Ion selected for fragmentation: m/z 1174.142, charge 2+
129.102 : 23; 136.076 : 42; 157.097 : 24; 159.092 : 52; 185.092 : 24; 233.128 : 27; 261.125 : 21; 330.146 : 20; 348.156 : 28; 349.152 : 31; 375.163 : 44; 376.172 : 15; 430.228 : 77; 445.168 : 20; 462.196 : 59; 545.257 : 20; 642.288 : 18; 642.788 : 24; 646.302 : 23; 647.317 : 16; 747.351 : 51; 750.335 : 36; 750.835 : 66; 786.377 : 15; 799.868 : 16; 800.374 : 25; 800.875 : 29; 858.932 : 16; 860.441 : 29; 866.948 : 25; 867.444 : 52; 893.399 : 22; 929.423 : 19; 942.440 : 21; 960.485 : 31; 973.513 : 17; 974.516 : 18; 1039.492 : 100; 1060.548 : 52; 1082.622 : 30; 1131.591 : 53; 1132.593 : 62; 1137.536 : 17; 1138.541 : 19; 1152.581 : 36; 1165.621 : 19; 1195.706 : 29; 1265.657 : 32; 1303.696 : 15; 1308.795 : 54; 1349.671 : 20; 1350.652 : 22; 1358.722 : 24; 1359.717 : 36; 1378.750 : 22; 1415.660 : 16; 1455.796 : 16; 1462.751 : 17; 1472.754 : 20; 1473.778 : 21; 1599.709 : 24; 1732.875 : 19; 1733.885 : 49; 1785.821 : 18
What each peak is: 942.440 = y8, 1039.492 = y9 +P, 1152.581 = y10 +I, 1265.657 = y11 +I, 1378.750 = y12 +I, 1082.622 = b11, 1195.706 = b12 +I, 1308.795 = b13 +I, 129.102 = y1-18, 1165.621 = precursor-17^2, 136.076 = immonium Y
Proposed sequence: GGLLTNVADKIIIPSYEDLSTK
Probability: 60%

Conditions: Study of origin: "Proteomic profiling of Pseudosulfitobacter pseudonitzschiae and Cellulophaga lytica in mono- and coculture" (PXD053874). The study's record names Cellulophaga lytica and Pseudosulfitobacter pseudonitzschiae. Recorded for this sample: material: cells from agar colonies; medium: RMAR agar (1.2% agar). Digested with trypsin. Instrument used: Orbitrap Exploris 480. Fragmentation used: HCD.